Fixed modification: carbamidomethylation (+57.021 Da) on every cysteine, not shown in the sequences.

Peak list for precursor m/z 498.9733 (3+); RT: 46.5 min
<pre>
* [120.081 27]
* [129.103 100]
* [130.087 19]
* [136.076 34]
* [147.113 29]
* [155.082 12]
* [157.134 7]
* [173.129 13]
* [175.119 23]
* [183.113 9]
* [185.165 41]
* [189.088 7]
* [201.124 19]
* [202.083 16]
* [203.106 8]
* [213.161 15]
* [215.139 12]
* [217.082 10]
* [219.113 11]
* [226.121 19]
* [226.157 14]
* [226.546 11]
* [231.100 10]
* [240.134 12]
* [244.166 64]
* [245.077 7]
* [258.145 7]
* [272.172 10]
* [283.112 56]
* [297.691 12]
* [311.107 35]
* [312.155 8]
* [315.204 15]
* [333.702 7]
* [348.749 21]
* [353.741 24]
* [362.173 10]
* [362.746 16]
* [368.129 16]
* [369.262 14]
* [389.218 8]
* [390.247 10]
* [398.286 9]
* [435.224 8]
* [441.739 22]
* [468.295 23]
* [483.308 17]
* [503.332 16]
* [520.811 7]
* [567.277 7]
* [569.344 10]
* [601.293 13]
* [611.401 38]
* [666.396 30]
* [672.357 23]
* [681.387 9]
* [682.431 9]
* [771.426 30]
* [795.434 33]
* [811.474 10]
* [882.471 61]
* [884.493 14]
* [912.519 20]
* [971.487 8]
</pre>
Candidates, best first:
1. RLVNKLVDEIAPK | 0.99
Elemental formula: C67H119N19O19; Calculated mass: 1493.8930 Da; Precursor error: +3.4 ppm; Intensity explained: 36%; Taxon: Fervidobacterium pennivorans; Order not fixed by the main ion series: R1-V3, D8-I10
Annotated peaks: 147.113 y1, 244.166 y2, 315.204 y3, 672.357 y6, 771.426 y7, 369.262 b3, 483.308 b4, 611.401 b5, 362.746 b6++, 129.103 y1-H2O, 130.087 y1-NH3, 226.157 y2-H2O, 297.691 b5-NH3++, 353.741 b6-H2O++, 666.396 b12-NH3++

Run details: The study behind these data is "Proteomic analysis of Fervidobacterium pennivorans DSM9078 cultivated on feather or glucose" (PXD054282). Sample origin: Fervidobacterium pennivorans DSM 9078. Conditions of this sample: strain: DSM 9078; genome: CP003260. The peptides come from proteins digested with trypsin. Mass spectrometer: Orbitrap Exploris 480.